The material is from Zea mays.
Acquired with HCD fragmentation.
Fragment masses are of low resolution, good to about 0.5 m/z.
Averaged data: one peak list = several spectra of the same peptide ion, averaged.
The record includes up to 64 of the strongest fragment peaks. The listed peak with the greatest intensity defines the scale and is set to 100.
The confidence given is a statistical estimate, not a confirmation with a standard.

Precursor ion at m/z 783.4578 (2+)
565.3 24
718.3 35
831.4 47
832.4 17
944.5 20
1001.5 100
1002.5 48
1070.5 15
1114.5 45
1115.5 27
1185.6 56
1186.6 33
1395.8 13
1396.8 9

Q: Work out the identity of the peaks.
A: 718.3 y6, 831.4 y7, 944.5 y8, 1001.5 y9, 1114.5 y10, 1185.6 y11, 1395.8 y13, 565.3 b6, 832.4 y7 M+1, 1002.5 y9 M+1, 1115.5 y10 M+1, 1186.6 y11 M+1, 1396.8 y13 M+1

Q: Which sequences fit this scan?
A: AVPLALGILC[Carbamidomethyl]ISNPK - 0.99

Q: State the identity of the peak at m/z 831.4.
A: m/z: 831.4 | Ion: y7 | Description: the last 7 residues (LCISNPK), charge 1+